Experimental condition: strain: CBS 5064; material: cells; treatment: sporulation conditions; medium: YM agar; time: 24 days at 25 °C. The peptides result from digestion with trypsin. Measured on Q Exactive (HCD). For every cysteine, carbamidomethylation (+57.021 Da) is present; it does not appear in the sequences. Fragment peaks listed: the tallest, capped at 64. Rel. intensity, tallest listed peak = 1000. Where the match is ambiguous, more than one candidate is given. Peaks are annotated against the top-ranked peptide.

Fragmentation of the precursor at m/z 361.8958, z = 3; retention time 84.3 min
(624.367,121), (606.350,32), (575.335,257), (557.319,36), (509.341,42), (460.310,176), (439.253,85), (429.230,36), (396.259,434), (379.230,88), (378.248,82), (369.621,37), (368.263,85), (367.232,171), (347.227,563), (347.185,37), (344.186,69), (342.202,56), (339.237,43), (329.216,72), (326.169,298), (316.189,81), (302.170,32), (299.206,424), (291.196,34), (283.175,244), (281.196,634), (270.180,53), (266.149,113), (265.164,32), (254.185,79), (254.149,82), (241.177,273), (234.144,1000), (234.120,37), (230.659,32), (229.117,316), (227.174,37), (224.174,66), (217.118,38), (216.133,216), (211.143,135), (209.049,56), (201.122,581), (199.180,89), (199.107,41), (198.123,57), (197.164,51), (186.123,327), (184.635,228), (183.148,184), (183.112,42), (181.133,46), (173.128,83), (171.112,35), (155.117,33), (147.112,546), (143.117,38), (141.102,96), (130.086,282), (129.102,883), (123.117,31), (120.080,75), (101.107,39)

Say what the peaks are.
y1 +K 147.11; y2 +S 234.14; y3 +I 347.23; y4 +I 460.31; y4²⁺ 230.66; b2 +GK 186.12; b3 +L 299.21; b4 +P 396.26; b6 +VE 624.37; y1-H2O 129.10; y1-NH3 130.09; y2-H2O 216.13; y2-NH3 217.12; y3-H2O 329.22; b3-H2O 281.20; b3-H2O²⁺ 141.10; b4-H2O 378.25; b4-NH3 379.23; a4 368.26; int(IS-CO) 173.13; int(IS-H2O) 183.11; int(LP-CO) 183.15; int(II-CO) 199.18; int(IS) 201.12; int(LP) 211.14; int(II) 227.17; int(VE) 229.12; int(PVE) 326.17; int(KLP) 339.24; int(VEI) 342.20; int(LPVE) 439.25; Imm-K 101.11

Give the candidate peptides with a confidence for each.
GKLPVEIISK
ID confidence: confident

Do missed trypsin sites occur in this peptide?
Missed sites: 1, after K2.

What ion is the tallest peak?
The signal at m/z 234.144 corresponds to y2, namely the last 2 residues (SK), charge 1+.